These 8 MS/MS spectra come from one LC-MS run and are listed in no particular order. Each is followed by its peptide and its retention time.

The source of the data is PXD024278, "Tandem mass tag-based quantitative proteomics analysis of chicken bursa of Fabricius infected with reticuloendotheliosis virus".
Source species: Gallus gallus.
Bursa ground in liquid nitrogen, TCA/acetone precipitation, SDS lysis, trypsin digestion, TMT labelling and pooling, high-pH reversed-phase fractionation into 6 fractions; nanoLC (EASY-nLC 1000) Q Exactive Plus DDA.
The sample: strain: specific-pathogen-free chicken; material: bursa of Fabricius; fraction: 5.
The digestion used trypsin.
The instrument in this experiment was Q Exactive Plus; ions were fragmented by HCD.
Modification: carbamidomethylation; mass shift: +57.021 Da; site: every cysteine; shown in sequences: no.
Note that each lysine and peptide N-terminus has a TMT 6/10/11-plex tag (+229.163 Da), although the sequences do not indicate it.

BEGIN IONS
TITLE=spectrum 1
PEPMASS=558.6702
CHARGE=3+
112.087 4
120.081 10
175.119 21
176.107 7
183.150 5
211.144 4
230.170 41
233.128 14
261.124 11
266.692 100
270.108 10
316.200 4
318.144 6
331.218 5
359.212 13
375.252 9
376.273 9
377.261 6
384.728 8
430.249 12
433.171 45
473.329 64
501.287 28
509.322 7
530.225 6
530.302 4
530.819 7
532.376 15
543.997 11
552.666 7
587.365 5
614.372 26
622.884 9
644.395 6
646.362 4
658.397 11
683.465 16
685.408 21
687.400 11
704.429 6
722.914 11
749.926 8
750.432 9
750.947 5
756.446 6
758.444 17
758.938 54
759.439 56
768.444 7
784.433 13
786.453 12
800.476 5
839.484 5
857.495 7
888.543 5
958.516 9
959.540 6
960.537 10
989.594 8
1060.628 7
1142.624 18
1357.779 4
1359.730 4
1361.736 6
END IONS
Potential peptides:
1) EAALATALGDKR	firm
Ion assignments: 112.087 (Imm-R-NH3), 175.119 (y1), 230.170 (intact tag), 266.692 (y2(2+)), 331.218 (a1), 359.212 (b1), 430.249 (b2), 501.287 (b3), 530.819 (y8(2+)), 532.376 (y2), 552.666 (prec-H2O(3+)), 587.365 (y9(2+)), 614.372 (b4), 622.884 (y10(2+)), 658.397 (y11(2+)), 685.408 (b5), 687.400 (y4-NH3), 704.429 (y4), 768.444 (b6-H2O), 786.453 (b6), 800.476 (y5-NH3), 839.484 (b7-H2O), 857.495 (b7), 888.543 (y6), 989.594 (y7), 1060.628 (y8), 1142.624 (b10)
Eluted at 20.6 min

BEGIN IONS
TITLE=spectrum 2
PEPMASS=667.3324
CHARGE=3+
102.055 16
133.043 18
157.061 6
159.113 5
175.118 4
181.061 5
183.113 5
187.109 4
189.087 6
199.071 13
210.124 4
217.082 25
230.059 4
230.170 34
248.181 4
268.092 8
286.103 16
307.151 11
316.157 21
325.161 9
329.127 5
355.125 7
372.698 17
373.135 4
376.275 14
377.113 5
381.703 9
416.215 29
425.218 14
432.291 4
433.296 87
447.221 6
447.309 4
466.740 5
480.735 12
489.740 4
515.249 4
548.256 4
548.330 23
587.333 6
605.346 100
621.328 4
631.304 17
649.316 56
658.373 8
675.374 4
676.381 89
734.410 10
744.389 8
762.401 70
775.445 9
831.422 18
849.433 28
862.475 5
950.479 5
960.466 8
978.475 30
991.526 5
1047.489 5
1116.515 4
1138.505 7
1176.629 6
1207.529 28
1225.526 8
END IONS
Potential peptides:
1) GCTTISECSVAGDGK	firm
Ion assignments: 102.055 (Imm-E), 133.043 (Imm-C(cam)), 159.113 (SV-CO internal), 187.109 (SV internal), 189.087 (SE-CO internal), 199.071 (SE-H2O internal), 217.082 (SE internal), 230.170 (intact tag), 376.275 (y1), 377.113 (SEC internal), 433.296 (y2), 447.221 (b2), 587.333 (y4-H2O), 605.346 (y4), 631.304 (b4-H2O), 649.316 (b4), 658.373 (y5-H2O), 676.381 (y5), 734.410 (a5), 744.389 (b5-H2O), 762.401 (b5), 775.445 (y6), 831.422 (b6-H2O), 849.433 (b6), 862.475 (y7), 950.479 (a7), 960.466 (b7-H2O), 978.475 (b7), 1138.505 (b8), 1207.529 (b9-H2O), 1225.526 (b9)
Eluted at 15.9 min

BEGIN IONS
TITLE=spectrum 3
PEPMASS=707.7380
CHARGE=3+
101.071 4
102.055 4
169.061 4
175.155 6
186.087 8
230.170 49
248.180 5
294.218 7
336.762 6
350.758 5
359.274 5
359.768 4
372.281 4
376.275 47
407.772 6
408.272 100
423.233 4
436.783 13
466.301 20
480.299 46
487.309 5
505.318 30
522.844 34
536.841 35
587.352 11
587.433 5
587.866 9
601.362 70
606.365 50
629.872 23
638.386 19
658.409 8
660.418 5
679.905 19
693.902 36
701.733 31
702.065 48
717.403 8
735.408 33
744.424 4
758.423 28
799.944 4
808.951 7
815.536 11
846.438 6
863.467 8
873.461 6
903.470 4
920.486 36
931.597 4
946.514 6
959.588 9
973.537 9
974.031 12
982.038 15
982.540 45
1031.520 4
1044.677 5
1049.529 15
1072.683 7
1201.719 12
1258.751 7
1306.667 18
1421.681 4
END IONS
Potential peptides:
1) KLDGSLEGQETEK	firm
Ion assignments: 101.071 (Imm-Q), 102.055 (Imm-E), 186.087 (GQ internal), 230.170 (intact tag), 294.218 (b1(2+)), 350.758 (b2(2+)), 376.275 (y1), 408.272 (b3(2+)), 423.233 (y5-H2O(2+)), 436.783 (b4(2+)), 480.299 (b5(2+)), 487.309 (y2-H2O), 505.318 (y2), 536.841 (b6(2+)), 601.362 (b7(2+)), 606.365 (y3), 629.872 (b8(2+)), 693.902 (b9(2+)), 701.733 (prec-H2O(3+)), 702.065 (prec-NH3(3+)), 717.403 (y4-H2O), 735.408 (y4), 758.423 (b10(2+)), 799.944 (b11-H2O(2+)), 808.951 (b11(2+)), 815.536 (b3), 846.438 (y5-NH3), 863.467 (y5), 873.461 (b12(2+)), 920.486 (y6), 931.597 (a5), 959.588 (b5), 1031.520 (y7-H2O), 1044.677 (a6), 1049.529 (y7), 1072.683 (b6), 1201.719 (b7), 1306.667 (y10), 1421.681 (y11)
Eluted at 16.6 min

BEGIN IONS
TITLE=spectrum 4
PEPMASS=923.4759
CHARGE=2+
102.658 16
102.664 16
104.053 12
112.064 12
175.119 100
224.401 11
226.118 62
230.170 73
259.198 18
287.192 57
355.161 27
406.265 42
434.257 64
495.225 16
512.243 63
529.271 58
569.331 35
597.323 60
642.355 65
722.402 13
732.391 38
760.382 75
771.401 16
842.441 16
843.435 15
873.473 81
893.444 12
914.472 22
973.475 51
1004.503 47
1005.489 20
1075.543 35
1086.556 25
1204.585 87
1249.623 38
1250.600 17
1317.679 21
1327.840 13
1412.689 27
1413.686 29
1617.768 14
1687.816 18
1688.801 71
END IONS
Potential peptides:
1) GFYYLMAELPQER	firm
Ion assignments: 104.053 (Imm-M), 175.119 (y1), 226.118 (PQ internal), 230.170 (intact tag), 259.198 (a1), 287.192 (b1), 355.161 (PQE internal), 406.265 (a2), 434.257 (b2), 512.243 (y4-NH3), 529.271 (y4), 569.331 (a3), 597.323 (b3), 642.355 (y5), 732.391 (a4), 760.382 (b4), 771.401 (y6), 842.441 (y7), 873.473 (b5), 914.472 (prec-H2O(2+)), 973.475 (y8), 1004.503 (b6), 1075.543 (b7), 1086.556 (y9), 1204.585 (b8), 1249.623 (y10), 1317.679 (b9), 1412.689 (y11), 1413.686 (y11 iso1)
Eluted at 32.5 min

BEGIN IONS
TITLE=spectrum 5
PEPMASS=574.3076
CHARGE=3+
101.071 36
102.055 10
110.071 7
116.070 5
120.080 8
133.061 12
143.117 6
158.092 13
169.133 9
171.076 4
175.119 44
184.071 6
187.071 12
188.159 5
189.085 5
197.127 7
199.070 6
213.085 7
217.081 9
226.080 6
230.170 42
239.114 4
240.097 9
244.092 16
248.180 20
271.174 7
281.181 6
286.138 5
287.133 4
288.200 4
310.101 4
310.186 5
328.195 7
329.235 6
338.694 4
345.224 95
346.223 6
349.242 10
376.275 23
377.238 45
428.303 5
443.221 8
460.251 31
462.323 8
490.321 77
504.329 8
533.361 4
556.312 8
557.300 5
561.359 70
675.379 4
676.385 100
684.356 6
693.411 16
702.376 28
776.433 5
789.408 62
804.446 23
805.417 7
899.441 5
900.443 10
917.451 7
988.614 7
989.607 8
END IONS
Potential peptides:
1) FLADQQSEIDGLR	firm
Ion assignments: 101.071 (Imm-Q), 102.055 (Imm-E), 120.080 (Imm-F), 158.092 (y1-NH3), 175.119 (y1), 187.071 (AD internal), 189.085 (SE-CO internal), 199.070 (SE-H2O internal), 217.081 (SE internal), 230.170 (intact tag), 244.092 (DQ internal), 271.174 (y2-NH3), 286.138 (IDG internal), 288.200 (y2), 328.195 (y3-NH3), 345.224 (y3), 349.242 (a1), 377.238 (b1), 443.221 (y4-NH3), 460.251 (y4), 462.323 (a2), 490.321 (b2), 533.361 (a3), 556.312 (y5-NH3), 561.359 (b3), 676.385 (b4), 702.376 (y6), 789.408 (y7), 804.446 (b5), 900.443 (y8-NH3)
Eluted at 25.6 min

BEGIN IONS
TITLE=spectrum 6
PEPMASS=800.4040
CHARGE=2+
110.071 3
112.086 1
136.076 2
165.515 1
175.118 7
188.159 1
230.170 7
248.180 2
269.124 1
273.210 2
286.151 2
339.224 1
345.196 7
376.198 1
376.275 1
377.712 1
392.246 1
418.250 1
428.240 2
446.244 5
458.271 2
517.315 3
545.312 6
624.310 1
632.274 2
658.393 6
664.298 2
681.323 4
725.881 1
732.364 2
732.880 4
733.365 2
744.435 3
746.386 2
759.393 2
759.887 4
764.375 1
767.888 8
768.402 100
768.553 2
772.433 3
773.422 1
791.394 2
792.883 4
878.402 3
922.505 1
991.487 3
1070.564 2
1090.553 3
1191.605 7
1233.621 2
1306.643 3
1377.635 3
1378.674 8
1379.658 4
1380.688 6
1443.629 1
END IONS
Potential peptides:
1) DTVLNM(ox)GSAYQR	firm
Ion assignments: 112.086 (Imm-R-NH3), 136.076 (Imm-Y), 175.118 (y1), 230.170 (intact tag), 286.151 (y2-NH3), 345.196 (b1), 418.250 (a2), 446.244 (b2), 517.315 (a3), 545.312 (b3), 624.310 (y5), 658.393 (b4), 664.298 (y6-NH3), 681.323 (y6), 768.402 (prec-CH4SO(2+)), 772.433 (b5), 791.394 (prec-H2O(2+)), 991.487 (y9-CH4SO), 1070.564 (b9-CH4SO), 1090.553 (y10-CH4SO), 1191.605 (y11-CH4SO), 1233.621 (b10-CH4SO)
Eluted at 14.8 min

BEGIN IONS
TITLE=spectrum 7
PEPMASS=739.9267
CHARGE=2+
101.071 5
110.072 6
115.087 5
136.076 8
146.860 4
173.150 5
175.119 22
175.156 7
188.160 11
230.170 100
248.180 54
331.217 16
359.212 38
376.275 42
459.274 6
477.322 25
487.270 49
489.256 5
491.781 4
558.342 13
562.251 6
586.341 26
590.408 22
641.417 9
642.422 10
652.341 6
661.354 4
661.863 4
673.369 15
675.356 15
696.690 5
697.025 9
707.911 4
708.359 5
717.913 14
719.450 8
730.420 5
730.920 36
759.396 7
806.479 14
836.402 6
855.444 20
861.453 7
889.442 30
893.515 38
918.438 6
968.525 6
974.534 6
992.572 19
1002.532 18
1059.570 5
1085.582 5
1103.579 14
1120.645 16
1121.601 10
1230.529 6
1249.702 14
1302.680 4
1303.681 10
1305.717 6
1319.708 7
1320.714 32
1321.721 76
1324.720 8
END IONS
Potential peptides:
1) EQVSSELTK	firm
Ion assignments: 101.071 (Imm-Q), 230.170 (intact tag), 331.217 (a1), 359.212 (b1), 376.275 (y1), 459.274 (a2), 477.322 (y2), 487.270 (b2), 558.342 (a3), 586.341 (b3), 590.408 (y3), 673.369 (b4), 719.450 (y4), 730.920 (prec-H2O(2+)), 806.479 (y5), 861.453 (a6), 889.442 (b6), 893.515 (y6), 974.534 (a7), 992.572 (y7), 1002.532 (b7), 1085.582 (b8-H2O), 1103.579 (b8), 1120.645 (y8)
Eluted at 16.5 min

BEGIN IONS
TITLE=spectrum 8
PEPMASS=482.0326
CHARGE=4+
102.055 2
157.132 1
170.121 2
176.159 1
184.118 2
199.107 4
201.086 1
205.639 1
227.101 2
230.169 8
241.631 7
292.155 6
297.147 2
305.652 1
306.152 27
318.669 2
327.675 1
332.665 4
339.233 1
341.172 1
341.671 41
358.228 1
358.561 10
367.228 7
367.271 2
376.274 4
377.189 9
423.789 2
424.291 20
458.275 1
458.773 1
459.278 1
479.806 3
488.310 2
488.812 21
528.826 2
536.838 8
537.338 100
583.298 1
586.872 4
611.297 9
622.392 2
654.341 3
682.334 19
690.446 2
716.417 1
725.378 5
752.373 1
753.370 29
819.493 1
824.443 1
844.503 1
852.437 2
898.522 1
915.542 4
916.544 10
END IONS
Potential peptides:
1) HDEAAVPENKK	firm
Ion assignments: 102.055 (Imm-E), 184.118 (b1(2+)), 199.107 (PE-CO internal), 201.086 (EA internal), 227.101 (PE internal), 230.169 (intact tag), 241.631 (b2(2+)), 297.147 (b3-H2O(2+)), 306.152 (b3(2+)), 332.665 (b4-H2O(2+)), 339.233 (a1), 341.671 (b4(2+)), 358.561 (y5(3+)), 367.228 (b1), 367.271 (y2(2+)), 376.274 (y1), 377.189 (b5(2+)), 424.291 (y3(2+)), 479.806 (y4-H2O(2+)), 488.812 (y4(2+)), 528.826 (y5-NH3(2+)), 537.338 (y5(2+)), 583.298 (a3), 586.872 (y6(2+)), 611.297 (b3), 622.392 (y7(2+)), 654.341 (a4), 682.334 (b4), 725.378 (a5), 753.370 (b5), 824.443 (a6), 852.437 (b6)
Eluted at 10.6 min